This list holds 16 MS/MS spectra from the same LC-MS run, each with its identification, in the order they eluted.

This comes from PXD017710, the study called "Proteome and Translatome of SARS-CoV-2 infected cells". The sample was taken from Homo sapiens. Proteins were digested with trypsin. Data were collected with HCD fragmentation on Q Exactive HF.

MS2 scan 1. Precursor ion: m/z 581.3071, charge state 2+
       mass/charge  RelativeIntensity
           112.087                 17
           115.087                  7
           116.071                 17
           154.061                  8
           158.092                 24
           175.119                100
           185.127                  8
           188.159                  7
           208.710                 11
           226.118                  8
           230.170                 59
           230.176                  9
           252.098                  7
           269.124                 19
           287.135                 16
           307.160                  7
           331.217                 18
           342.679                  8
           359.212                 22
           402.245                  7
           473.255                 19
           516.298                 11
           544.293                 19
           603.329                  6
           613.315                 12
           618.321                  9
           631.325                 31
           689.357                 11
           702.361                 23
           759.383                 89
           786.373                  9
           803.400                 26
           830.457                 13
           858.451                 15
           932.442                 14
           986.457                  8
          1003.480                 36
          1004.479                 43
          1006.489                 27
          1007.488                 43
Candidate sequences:
1) [TMT6plex]-ENASAGVER (99%)
Bonds covered: 8 of 8 | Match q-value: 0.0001
Ion assignments: {"112.09": "imm. R-NH3", "158.09": "y1-NH3", "175.12": "y1", "230.17": "tag ion", "287.14": "y2-NH3", "331.22": "a1", "359.21": "b1", "473.26": "b2", "516.30": "a3", "544.29": "b3", "603.33": "a4", "613.32": "b4-H2O", "618.32": "y6", "631.33": "b4", "689.36": "y7", "702.36": "b5", "759.38": "b6", "786.37": "y8-NH3", "803.40": "y8", "830.46": "a7", "858.45": "b7"}

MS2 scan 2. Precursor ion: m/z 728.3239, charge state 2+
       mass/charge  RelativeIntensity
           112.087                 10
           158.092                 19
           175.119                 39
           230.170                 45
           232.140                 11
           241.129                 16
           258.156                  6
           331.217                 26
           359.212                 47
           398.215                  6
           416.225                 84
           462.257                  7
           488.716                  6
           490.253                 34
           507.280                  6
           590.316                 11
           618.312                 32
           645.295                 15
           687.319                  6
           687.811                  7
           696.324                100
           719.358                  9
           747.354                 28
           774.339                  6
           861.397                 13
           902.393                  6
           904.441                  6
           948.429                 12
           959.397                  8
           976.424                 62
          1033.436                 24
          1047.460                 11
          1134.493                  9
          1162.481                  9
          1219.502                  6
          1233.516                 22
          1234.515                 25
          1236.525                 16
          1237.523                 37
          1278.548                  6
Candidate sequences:
1) [TMT6plex]-EMQENDASM[Oxidation]R (99%)
Bonds covered: 9 of 9 | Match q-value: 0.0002
Ion assignments: {"112.09": "imm. R-NH3", "158.09": "y1-NH3", "175.12": "y1", "230.17": "tag ion", "258.16": "y2-CH4SO", "331.22": "a1", "359.21": "b1", "416.23": "y4-CH4SO", "462.26": "a2", "490.25": "b2", "590.32": "a3", "618.31": "b3", "645.30": "y6-CH4SO", "696.32": "p-CH4SO^2+", "719.36": "a4", "747.35": "b4", "774.34": "y7-CH4SO", "861.40": "b5", "902.39": "y8-CH4SO", "948.43": "a6", "959.40": "b6-NH3", "976.42": "b6", "1033.44": "y9-CH4SO", "1047.46": "b7", "1134.49": "b8"}

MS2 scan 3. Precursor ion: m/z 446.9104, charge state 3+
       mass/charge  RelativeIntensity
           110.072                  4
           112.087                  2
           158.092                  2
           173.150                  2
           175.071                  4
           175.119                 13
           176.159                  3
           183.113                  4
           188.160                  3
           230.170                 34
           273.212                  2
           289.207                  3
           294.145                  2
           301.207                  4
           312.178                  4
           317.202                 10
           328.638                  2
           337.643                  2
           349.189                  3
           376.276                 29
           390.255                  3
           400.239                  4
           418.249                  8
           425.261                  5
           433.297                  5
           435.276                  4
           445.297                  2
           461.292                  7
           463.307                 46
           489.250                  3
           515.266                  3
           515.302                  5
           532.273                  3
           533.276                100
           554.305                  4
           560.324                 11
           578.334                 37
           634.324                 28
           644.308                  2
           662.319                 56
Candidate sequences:
1) [TMT6plex]-STDEVDSK[TMT6plex] (99%)
Bonds covered: 7 of 7 | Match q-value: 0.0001
Ion assignments: {"230.17": "tag ion", "289.21": "a1", "317.20": "b1", "376.28": "y1", "390.26": "a2", "400.24": "b2-H2O", "418.25": "b2", "445.30": "y2-H2O", "463.31": "y2", "515.27": "b3-H2O", "533.28": "b3", "560.32": "y3-H2O", "578.33": "y3", "634.32": "a4", "644.31": "b4-H2O", "662.32": "b4"}

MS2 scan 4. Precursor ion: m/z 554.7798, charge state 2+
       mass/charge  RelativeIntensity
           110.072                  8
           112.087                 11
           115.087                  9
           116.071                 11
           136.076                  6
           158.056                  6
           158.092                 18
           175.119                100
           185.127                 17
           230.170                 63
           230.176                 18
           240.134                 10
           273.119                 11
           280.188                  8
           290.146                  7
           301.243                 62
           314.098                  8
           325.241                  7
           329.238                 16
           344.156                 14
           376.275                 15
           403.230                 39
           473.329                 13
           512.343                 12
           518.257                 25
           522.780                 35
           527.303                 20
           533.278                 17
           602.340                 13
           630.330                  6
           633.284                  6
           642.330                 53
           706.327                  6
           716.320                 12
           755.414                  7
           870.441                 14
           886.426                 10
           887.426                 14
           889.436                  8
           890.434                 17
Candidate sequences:
1) [TMT6plex]-VM[Oxidation]DDLDR (99%)
Bonds covered: 6 of 6 | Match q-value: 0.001
Ion assignments: {"112.09": "imm. R-NH3", "158.09": "y1-NH3", "175.12": "y1", "230.17": "tag ion", "273.12": "y2-NH3", "290.15": "y2", "301.24": "a1", "329.24": "b1", "403.23": "y3", "518.26": "y4", "522.78": "p-CH4SO^2+", "527.30": "b3-CH4SO", "633.28": "y5", "642.33": "b4-CH4SO", "706.33": "b4", "716.32": "y6-CH4SO", "755.41": "b5-CH4SO", "870.44": "b6-CH4SO"}

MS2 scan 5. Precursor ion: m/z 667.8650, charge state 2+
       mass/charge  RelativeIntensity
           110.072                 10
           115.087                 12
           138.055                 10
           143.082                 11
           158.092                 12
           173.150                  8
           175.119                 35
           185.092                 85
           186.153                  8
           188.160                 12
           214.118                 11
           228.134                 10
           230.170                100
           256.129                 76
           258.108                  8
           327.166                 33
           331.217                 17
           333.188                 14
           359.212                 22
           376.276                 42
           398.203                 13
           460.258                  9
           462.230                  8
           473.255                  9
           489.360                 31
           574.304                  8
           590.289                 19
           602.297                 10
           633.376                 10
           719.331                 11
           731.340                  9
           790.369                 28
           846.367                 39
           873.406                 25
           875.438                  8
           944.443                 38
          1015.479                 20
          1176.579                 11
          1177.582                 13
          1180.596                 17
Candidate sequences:
1) [TMT6plex]-ENEEDLK[TMT6plex] (99%)
Bonds covered: 6 of 6 | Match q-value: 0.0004
Ion assignments: {"230.17": "tag ion", "331.22": "a1", "359.21": "b1", "376.28": "y1", "473.26": "b2", "489.36": "y2", "574.30": "a3", "602.30": "b3", "731.34": "b4", "846.37": "b5"}

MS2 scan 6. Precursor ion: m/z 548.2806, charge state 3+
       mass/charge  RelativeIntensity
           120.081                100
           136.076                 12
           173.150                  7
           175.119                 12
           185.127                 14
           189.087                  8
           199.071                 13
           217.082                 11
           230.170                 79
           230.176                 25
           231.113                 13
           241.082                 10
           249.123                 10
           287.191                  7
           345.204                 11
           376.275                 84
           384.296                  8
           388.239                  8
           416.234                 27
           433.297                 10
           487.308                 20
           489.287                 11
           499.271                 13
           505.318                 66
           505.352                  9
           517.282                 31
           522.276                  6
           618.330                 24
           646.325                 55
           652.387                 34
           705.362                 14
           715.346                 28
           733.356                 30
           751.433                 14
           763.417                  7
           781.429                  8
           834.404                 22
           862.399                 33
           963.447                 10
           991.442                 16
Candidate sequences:
1) [TMT6plex]-GETESEEFEK[TMT6plex] (99%)
Bonds covered: 9 of 9 | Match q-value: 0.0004
Ion assignments: {"120.08": "imm. F", "189.09": "internal ES-CO", "199.07": "internal ES-H2O", "217.08": "internal ES", "230.17": "tag ion", "287.19": "b1", "376.28": "y1", "388.24": "a2", "416.23": "b2", "487.31": "y2-H2O", "489.29": "a3", "499.27": "b3-H2O", "505.32": "y2", "517.28": "b3", "618.33": "a4", "646.33": "b4", "652.39": "y3", "705.36": "a5", "715.35": "b5-H2O", "733.36": "b5", "763.42": "y4-H2O", "781.43": "y4", "834.40": "a6", "862.40": "b6", "963.45": "a7", "991.44": "b7"}

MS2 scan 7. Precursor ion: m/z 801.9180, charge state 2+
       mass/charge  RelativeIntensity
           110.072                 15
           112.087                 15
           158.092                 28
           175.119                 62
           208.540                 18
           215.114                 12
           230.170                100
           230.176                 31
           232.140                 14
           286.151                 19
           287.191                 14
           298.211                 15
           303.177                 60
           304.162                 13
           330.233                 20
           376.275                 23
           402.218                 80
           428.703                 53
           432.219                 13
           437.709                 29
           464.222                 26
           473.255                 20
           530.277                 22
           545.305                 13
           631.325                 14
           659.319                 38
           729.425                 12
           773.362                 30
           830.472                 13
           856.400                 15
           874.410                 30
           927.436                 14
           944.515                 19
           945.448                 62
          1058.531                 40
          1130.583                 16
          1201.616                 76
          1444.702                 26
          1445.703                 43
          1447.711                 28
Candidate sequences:
1) [TMT6plex]-GDAGENTALLEAGR (99%)
Bonds covered: 13 of 13 | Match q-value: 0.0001
Ion assignments: {"112.09": "imm. R-NH3", "158.09": "y1-NH3", "175.12": "y1", "215.11": "y2-NH3", "230.17": "tag ion", "232.14": "y2", "286.15": "y3-NH3", "287.19": "b1", "298.21": "internal ALL", "303.18": "y3", "402.22": "b2", "432.22": "y4", "473.26": "b3", "530.28": "b4", "545.31": "y5", "631.33": "a5", "659.32": "b5", "729.43": "y7", "773.36": "b6", "830.47": "y8", "856.40": "b7-H2O", "874.41": "b7", "927.44": "b8-H2O", "944.52": "y9", "945.45": "b8", "1058.53": "b9", "1130.58": "y11", "1201.62": "y12"}

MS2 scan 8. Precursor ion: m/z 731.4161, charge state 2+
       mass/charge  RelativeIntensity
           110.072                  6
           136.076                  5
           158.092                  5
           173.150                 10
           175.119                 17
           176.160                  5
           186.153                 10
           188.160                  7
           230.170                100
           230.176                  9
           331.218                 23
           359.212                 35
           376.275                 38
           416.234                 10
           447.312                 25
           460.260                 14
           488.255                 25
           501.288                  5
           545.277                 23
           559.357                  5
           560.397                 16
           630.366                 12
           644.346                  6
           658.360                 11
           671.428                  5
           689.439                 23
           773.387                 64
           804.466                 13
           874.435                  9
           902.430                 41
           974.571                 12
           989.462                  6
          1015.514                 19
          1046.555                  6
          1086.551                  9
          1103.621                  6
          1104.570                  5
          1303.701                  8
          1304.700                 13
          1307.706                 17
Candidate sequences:
1) [TMT6plex]-EEGIDELAK[TMT6plex] (99%)
Bonds covered: 8 of 8 | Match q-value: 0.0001
Ion assignments: {"230.17": "tag ion", "331.22": "a1", "359.21": "b1", "376.28": "y1", "447.31": "y2", "460.26": "a2", "488.26": "b2", "545.28": "b3", "560.40": "y3", "630.37": "a4", "658.36": "b4", "671.43": "y4-H2O", "689.44": "y4", "773.39": "b5", "804.47": "y5", "874.44": "a6", "902.43": "b6", "974.57": "y7", "1015.51": "b7", "1086.55": "b8", "1103.62": "y8"}

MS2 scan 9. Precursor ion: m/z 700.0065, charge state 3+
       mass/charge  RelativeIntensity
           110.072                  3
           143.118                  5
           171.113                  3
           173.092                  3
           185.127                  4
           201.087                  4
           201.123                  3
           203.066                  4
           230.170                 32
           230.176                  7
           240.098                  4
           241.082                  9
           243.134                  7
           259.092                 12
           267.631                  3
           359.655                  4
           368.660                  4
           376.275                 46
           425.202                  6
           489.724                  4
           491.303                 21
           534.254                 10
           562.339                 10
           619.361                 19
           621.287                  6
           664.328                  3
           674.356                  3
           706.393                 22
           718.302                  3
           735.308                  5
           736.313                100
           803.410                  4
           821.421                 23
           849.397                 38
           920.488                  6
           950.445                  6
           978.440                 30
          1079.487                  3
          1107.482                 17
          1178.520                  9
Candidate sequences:
1) [TMT6plex]-SGC[Carbamidomethyl]SDLEEAVDSGADK[TMT6plex] (99%)
Bonds covered: 13 of 15 | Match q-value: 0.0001
Ion assignments: {"143.12": "internal AV-CO", "171.11": "internal AV", "173.09": "internal EA-CO", "201.09": "internal EA", "203.07": "internal SD", "230.17": "tag ion", "241.08": "internal EE-H2O", "243.13": "internal LE", "259.09": "internal EE", "376.28": "y1", "491.30": "y2", "534.25": "b3", "562.34": "y3", "619.36": "y4", "621.29": "b4", "706.39": "y5", "718.30": "b5-H2O", "736.31": "b5", "803.41": "y6-H2O", "821.42": "y6", "849.40": "b6", "920.49": "y7", "950.45": "a7", "978.44": "b7", "1079.49": "a8", "1107.48": "b8", "1178.52": "b9"}

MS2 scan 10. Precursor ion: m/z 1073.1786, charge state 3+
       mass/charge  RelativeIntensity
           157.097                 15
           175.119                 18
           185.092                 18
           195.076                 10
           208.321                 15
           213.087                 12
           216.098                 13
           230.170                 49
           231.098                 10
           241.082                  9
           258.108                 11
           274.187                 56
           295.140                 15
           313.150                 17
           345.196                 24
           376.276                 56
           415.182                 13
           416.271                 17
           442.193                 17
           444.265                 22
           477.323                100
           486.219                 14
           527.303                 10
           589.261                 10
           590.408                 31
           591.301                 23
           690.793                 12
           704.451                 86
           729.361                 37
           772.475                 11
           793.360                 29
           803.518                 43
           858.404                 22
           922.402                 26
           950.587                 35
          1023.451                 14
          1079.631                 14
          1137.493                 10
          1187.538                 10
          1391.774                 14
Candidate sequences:
1) [TMT6plex]-DVM[Oxidation]SDETNNEETESPSQEFVNITK[TMT6plex] (99%)
Bonds covered: 15 of 23 | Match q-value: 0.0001
Ion assignments: {"157.10": "internal SP-CO", "185.09": "internal SP", "213.09": "internal ET-H2O", "216.10": "internal TN", "230.17": "tag ion", "231.10": "internal ET", "258.11": "internal QE", "295.14": "internal PSQ-H2O", "313.15": "internal PSQ", "345.20": "b1", "376.28": "y1", "415.18": "internal TESP", "416.27": "a2", "442.19": "internal PSQE", "444.27": "b2", "477.32": "y2", "527.30": "b3-CH4SO", "589.26": "internal PSQEF", "590.41": "y3", "591.30": "b3", "704.45": "y4", "729.36": "b5-CH4SO", "793.36": "b5", "803.52": "y5", "858.40": "b6-CH4SO", "922.40": "b6", "950.59": "y6", "1023.45": "b7", "1079.63": "y7", "1137.49": "b8", "1187.54": "b9-CH4SO", "1391.77": "y10"}

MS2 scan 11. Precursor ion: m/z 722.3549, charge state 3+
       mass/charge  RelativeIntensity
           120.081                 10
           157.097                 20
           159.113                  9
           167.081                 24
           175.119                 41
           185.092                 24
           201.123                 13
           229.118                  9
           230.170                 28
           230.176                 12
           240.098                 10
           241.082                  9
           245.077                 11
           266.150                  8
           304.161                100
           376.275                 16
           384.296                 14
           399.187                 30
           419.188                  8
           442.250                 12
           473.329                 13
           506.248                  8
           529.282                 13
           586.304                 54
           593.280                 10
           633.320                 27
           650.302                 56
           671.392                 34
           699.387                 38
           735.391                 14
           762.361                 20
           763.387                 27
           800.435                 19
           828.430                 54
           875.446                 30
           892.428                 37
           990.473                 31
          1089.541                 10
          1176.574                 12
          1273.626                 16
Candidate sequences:
1) [TMT6plex]-M[Oxidation]ESGIEPSVDLETLDER (99%)
Bonds covered: 14 of 16 | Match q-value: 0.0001
Ion assignments: {"157.10": "internal PS-CO", "167.08": "internal PS-H2O", "175.12": "y1", "185.09": "internal PS", "201.12": "internal DL-CO", "229.12": "internal DL", "230.17": "tag ion", "245.08": "internal DE", "304.16": "y2", "399.19": "internal PSVD", "419.19": "y3", "442.25": "b2-CH4SO", "506.25": "b2", "529.28": "b3-CH4SO", "586.30": "b4-CH4SO", "593.28": "b3", "633.32": "y5", "650.30": "b4", "699.39": "b5-CH4SO", "735.39": "a5", "762.36": "y6", "763.39": "b5", "828.43": "b6-CH4SO", "875.45": "y7", "892.43": "b6", "990.47": "y8", "1089.54": "y9", "1176.57": "y10", "1273.63": "y11"}

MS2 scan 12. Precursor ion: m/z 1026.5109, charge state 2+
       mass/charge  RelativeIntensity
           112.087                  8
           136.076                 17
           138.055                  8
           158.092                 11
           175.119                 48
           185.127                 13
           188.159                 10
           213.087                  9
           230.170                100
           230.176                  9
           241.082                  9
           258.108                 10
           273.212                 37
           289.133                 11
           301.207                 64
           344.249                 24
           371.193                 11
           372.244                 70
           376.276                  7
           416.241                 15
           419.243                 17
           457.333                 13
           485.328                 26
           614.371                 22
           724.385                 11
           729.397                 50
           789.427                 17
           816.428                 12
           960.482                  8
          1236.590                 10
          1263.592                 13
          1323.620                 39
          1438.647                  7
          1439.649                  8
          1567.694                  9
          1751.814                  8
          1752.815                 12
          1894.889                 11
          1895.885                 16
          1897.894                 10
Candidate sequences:
1) [TMT6plex]-AALEDSSGSSELQEIMR (99%)
Bonds covered: 10 of 16 | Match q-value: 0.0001
Ion assignments: {"112.09": "imm. R-NH3", "158.09": "y1-NH3", "175.12": "y1", "185.13": "internal AL", "230.17": "tag ion", "258.11": "internal QE", "273.21": "a1", "289.13": "y2-NH3", "301.21": "b1", "344.25": "a2", "371.19": "internal ELQ", "372.24": "b2", "419.24": "y3", "457.33": "a3", "485.33": "b3", "614.37": "b4", "729.40": "b5", "789.43": "y6", "816.43": "b6", "960.48": "b8", "1236.59": "y11", "1263.59": "b11", "1323.62": "y12", "1438.65": "y13", "1439.65": "y13 iso1", "1567.69": "y14", "1751.81": "y16", "1752.82": "y16 iso1"}

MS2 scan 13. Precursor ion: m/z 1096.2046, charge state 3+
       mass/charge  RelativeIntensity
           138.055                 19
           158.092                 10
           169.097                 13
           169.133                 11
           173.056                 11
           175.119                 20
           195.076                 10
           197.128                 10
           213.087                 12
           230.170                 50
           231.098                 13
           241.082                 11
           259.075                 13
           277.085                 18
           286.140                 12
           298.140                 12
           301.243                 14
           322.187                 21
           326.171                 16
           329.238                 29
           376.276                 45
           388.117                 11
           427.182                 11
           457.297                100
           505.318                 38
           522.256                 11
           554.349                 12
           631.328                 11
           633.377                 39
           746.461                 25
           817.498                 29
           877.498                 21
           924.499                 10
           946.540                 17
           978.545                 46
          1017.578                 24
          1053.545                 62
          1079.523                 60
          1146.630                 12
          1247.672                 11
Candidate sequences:
1) [TMT6plex]-VQPPPETPAEEEM[Oxidation]ETETEAEALQEK[TMT6plex] (99%)
Bonds covered: 14 of 24 | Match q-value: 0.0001
Ion assignments: {"169.10": "internal PA", "213.09": "internal ET-H2O", "230.17": "tag ion", "231.10": "internal ET", "259.08": "internal EM[Oxidation]-H2O", "277.09": "internal EM[Oxidation]", "298.14": "internal PAE", "301.24": "a1", "329.24": "b1", "376.28": "y1", "427.18": "internal PAEE", "457.30": "b2", "505.32": "y2", "522.26": "internal PPPET", "554.35": "b3", "633.38": "y3", "746.46": "y4", "817.50": "y5", "877.50": "b6", "946.54": "y6", "978.55": "b7", "1017.58": "y7", "1146.63": "b9", "1247.67": "y9"}

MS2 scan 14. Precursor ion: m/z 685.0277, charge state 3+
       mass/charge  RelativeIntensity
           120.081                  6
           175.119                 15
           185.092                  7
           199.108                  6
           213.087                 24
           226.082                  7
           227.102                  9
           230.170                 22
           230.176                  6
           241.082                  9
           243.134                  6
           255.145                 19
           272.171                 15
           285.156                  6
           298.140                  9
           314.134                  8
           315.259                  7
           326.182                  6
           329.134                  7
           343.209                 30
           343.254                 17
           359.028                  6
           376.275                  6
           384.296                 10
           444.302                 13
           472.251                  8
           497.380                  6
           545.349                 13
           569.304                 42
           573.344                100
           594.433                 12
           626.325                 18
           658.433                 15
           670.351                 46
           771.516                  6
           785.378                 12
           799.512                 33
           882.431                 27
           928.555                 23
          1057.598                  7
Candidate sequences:
1) [TMT6plex]-LTELLEENPDTPEAPR (99%)
Bonds covered: 14 of 15 | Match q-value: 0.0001
Ion assignments: {"175.12": "y1", "185.09": "internal PD-CO", "199.11": "internal TP", "213.09": "internal PD", "227.10": "internal PE", "230.17": "tag ion", "243.13": "internal EL", "255.15": "y2-NH3", "272.17": "y2", "285.16": "y5^2+", "298.14": "internal PEA", "314.13": "internal PDT", "315.26": "a1", "326.18": "y3-NH3", "343.21": "y3", "343.25": "b1", "444.30": "b2", "472.25": "y4", "545.35": "a3", "569.30": "y5", "573.34": "b3", "670.35": "y6", "771.52": "a5", "785.38": "y7", "799.51": "b5", "882.43": "y8", "928.56": "b6", "1057.60": "b7"}

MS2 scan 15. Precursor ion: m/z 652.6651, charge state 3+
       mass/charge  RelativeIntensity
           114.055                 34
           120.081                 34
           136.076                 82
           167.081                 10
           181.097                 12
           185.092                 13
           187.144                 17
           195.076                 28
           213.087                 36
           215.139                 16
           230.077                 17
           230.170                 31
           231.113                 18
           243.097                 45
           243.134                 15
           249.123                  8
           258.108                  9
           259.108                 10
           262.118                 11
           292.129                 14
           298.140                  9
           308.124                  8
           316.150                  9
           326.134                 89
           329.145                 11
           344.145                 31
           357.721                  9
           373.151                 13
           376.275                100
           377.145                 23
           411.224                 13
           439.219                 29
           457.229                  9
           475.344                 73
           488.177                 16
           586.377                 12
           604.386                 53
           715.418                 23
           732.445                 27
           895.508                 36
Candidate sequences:
1) [Acetyl]-AETLEFNDVYQEVK[TMT6plex] (99%)
Bonds covered: 9 of 13 | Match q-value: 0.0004
Ion assignments: {"114.06": "b1", "120.08": "imm. F", "136.08": "imm. Y", "187.14": "internal TL-CO", "215.14": "internal TL", "230.08": "internal ND", "230.17": "tag ion", "243.10": "b2", "243.13": "internal LE", "258.11": "internal QE", "262.12": "internal FN", "292.13": "internal YQ", "316.15": "a3", "326.13": "b3-H2O", "329.15": "internal NDV", "344.15": "b3", "357.72": "y4-H2O^2+", "376.28": "y1", "377.15": "internal FND", "439.22": "b4-H2O", "457.23": "b4", "475.34": "y2", "586.38": "y3-H2O", "604.39": "y3", "715.42": "y4-NH3", "732.45": "y4", "895.51": "y5"}

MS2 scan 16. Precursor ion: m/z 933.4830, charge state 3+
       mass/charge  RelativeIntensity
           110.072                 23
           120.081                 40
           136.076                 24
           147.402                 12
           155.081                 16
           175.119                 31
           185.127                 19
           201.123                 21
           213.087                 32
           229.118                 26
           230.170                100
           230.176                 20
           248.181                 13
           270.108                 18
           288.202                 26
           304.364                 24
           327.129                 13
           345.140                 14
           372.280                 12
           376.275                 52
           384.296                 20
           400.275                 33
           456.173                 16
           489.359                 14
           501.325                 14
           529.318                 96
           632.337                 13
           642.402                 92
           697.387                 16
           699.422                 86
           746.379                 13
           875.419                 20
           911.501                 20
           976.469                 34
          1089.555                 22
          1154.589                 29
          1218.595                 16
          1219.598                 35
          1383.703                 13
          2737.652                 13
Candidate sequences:
1) [TMT6plex]-AVEIGPDQDLDVVEITENSQELR (99%)
Bonds covered: 14 of 22 | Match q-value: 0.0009
Ion assignments: {"155.08": "internal GP", "175.12": "y1", "201.12": "internal VE-CO", "213.09": "internal PD", "229.12": "internal VE", "230.17": "tag ion", "270.11": "internal GPD", "288.20": "y2", "327.13": "internal TEN-H2O", "345.14": "internal TEN", "372.28": "a2", "400.28": "b2", "456.17": "internal PDQD", "501.33": "a3", "529.32": "b3", "632.34": "y5", "642.40": "b4", "699.42": "b5", "746.38": "y6", "875.42": "y7", "911.50": "b7", "976.47": "y8", "1089.56": "y9", "1154.59": "b9", "1218.60": "y10"}